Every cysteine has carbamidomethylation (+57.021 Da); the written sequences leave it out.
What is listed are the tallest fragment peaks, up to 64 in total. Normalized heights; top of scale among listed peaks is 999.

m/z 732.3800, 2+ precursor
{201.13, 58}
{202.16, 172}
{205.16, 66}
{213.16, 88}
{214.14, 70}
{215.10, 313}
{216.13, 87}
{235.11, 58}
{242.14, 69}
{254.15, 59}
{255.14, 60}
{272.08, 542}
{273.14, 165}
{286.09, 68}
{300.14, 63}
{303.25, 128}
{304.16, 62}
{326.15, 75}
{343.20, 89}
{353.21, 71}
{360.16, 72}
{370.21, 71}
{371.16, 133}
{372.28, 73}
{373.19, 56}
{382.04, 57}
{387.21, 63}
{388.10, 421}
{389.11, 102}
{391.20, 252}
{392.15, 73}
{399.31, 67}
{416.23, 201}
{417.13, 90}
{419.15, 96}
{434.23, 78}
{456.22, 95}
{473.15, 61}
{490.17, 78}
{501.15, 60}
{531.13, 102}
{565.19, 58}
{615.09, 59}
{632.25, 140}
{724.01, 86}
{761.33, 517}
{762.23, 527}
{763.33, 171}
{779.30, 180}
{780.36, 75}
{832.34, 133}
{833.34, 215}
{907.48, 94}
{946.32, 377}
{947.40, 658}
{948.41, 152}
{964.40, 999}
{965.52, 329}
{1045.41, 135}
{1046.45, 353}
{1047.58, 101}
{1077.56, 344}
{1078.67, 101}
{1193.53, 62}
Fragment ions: 272.08 (b3), 761.33 (y6), 946.32 (y8), 215.10 (b2), 391.20 (a4), 416.23 (y3-H2O), 632.25 (b6), 1045.41 (y9), 832.34 (y7), 303.25 (y2), 419.15 (b4), 434.23 (y3), 490.17 (a5), 286.09 (y2-NH3), 501.15 (b5-NH3), 254.15 (b3-H2O), 565.19 (y4)
Interpretation: TLGFVNAPVMMQR, probability 0.99
Source protein: Putative aspartate aminotransferase YhdR (yhdR, O07587); Species: Bacillus subtilis

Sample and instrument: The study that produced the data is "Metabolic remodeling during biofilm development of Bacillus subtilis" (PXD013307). Sample origin: Bacillus subtilis subsp. subtilis NCIB 3610 = ATCC 6051 = DSM 10. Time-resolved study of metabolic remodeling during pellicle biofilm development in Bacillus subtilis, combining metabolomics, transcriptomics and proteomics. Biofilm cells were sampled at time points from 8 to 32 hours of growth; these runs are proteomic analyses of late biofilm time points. Conditions of this sample: strain: NCIB 3610; material: pellicle biofilm cells; time: 32 h. The digesting enzyme was trypsin. The fragments were produced by HCD. Expect fragment mass errors of up to 0.5 m/z.